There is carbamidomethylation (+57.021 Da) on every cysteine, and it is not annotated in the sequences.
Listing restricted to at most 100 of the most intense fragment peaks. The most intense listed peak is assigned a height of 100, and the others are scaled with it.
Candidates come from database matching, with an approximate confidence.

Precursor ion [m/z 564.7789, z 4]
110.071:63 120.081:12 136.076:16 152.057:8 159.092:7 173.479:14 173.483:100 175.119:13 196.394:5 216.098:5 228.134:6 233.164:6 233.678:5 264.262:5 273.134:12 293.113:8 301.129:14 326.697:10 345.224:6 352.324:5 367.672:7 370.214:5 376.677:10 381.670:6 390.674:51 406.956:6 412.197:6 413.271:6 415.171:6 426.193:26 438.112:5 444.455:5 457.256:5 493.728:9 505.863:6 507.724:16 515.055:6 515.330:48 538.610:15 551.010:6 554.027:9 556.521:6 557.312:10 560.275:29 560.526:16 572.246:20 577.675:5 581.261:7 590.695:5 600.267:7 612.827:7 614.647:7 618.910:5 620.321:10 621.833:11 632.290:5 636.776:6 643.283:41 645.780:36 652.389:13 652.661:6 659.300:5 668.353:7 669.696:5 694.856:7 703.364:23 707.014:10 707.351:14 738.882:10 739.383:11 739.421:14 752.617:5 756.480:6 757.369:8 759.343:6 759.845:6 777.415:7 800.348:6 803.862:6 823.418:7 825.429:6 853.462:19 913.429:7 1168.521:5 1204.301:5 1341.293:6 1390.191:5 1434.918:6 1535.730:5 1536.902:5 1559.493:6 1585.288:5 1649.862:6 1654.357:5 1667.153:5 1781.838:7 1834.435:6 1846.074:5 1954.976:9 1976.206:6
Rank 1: HYNIDHAYEFINSHGLAVR (0.99)
Modified residues: none; Molecular formula: C102H146N30O29; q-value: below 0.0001; Observed mass: 2255.086 Da; Order not shown by the fragments: I4-D5, A17-V18
Annotation:
175.119 y1
345.224 y3
515.330 y5
652.389 y6
326.697 y6^2
739.421 y7
370.214 y7^2
853.462 y8
557.312 y10^2
621.833 y11^2
703.364 y12^2
738.882 y13^2
538.610 y14^3
614.647 y16^3
652.661 y17^3
707.014 y18^3
301.129 b2
415.171 b3
643.283 b5
390.674 b6^2
426.193 b7^2
507.724 b8^2
572.246 b9^2
645.780 b10^2
759.343 b12^2
581.261 b14^3
600.267 b15^3
612.827 y11-H2O^2
694.856 y12-NH3^2
381.670 b6-H2O^2
636.776 b10-H2O^2
273.134 a2
560.275 parent-H2O^4
560.526 parent-NH3^4
228.134 NI internal
293.113 YE internal
110.071 imm H
120.081 imm F
136.076 imm Y
707.351 y18^3 isotope
739.383 y13^2 isotope
759.845 b12^2 isotope

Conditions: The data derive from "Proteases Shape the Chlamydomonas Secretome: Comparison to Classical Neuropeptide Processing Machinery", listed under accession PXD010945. Sample: Chlamydomonas reinhardtii. Recorded for this sample: material: soluble secretome of mating gametes; extract: SDS-PAGE gel slice, tryptic digest. Enzyme: trypsin. Fragmentation was carried out by HCD, with Orbitrap Fusion as the instrument.